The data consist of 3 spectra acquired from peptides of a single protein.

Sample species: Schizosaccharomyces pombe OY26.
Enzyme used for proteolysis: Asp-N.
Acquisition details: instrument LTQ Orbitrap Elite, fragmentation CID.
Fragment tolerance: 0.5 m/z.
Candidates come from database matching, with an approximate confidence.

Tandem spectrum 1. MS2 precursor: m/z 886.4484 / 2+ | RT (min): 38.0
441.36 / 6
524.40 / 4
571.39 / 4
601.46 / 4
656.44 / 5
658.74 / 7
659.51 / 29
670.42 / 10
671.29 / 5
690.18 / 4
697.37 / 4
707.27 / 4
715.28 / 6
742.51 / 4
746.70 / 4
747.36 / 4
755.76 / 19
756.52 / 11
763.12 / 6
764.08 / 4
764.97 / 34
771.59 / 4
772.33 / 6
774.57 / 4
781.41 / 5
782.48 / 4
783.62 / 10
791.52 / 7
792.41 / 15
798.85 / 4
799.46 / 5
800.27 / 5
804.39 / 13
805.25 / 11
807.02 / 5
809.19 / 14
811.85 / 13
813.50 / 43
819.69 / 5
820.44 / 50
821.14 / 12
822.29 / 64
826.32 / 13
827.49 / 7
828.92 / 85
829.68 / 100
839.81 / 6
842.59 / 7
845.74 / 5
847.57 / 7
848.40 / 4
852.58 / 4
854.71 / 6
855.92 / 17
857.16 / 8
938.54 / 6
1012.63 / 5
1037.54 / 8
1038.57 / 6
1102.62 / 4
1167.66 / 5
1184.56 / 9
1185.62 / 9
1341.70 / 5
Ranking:
  DNNNIFVERKTHRE	99%
Peak labels:
mz,ion
441.36,y3+
571.39,b5+
601.46,y9++
670.42,y5+
671.29,y5+ M+1
690.18,a6+
799.46,b7-H2O+
800.27,b7-NH3+
826.32,y6+
827.49,y6+ M+1
828.92,y13++
938.54,y7-NH3+
1037.54,y8-NH3+
1038.57,y8-NH3+ M+1
1102.62,b9+
1184.56,y9-NH3+

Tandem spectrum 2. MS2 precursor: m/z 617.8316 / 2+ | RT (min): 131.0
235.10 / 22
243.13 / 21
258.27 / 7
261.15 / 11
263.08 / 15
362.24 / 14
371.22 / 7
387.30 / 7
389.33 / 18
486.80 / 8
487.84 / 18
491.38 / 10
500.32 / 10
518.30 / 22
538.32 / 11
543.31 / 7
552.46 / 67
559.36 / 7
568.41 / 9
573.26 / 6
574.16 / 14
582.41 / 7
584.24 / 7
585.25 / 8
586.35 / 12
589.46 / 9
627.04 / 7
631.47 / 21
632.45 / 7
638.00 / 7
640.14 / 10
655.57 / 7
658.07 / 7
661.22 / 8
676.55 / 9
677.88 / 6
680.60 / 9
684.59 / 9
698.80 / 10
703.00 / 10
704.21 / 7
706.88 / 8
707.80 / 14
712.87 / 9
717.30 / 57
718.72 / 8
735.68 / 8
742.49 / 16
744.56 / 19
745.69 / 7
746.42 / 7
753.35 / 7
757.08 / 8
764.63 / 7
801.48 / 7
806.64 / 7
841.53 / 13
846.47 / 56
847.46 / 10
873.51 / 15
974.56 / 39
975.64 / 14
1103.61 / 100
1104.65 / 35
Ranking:
  DFVELLEKEL	99%
Peak labels:
mz,ion
235.10,a2+
243.13,y2-H2O+
261.15,y2+
263.08,b2+
362.24,b3+
371.22,y3-H2O+
389.33,y3+
486.80,y8++
487.84,b8++
491.38,b4+
500.32,y4-H2O+
518.30,y4+
552.46,b9++
586.35,b5-H2O+
631.47,y5+
632.45,y5+ M+1
717.30,b6+
744.56,y6+
745.69,y6+ M+1
846.47,b7+
847.46,b7+ M+1
873.51,y7+
974.56,b8+
975.64,b8+ M+1
1103.61,b9+
1104.65,b9+ M+1

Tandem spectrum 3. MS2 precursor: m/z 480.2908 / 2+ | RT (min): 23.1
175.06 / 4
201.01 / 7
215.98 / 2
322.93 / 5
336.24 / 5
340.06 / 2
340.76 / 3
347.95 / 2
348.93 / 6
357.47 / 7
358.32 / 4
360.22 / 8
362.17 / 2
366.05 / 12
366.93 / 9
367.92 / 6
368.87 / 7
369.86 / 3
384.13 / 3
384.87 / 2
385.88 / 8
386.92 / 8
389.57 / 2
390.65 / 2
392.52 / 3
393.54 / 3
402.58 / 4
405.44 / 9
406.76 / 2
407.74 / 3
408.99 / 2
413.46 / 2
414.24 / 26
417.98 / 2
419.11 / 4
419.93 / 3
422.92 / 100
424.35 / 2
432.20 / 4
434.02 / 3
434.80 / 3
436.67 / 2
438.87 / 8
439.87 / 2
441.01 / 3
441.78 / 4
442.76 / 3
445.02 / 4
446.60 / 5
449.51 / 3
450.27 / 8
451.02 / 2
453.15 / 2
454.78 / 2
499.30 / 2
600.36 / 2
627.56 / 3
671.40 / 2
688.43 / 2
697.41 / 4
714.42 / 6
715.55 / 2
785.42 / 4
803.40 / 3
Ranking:
  DISKRKGR	99%
Peak labels:
mz,ion
175.06,y1+
360.22,y3+
366.05,y6++
414.24,y7-H2O++ or y7-NH3++
422.92,y7++
499.30,y4-NH3+
600.36,b5+
714.42,y6-NH3+
715.55,y6-NH3+ M+1
785.42,b7+

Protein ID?
Vacuolar transporter chaperone complex subunit 4 (vtc4, P78810).

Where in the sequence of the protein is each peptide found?
DFVELLEKEL (45-54), DNNNIFVERKTHRE (270-283), DISKRKGR (558-565).

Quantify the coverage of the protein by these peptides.
32 of 721 residues covered (4%).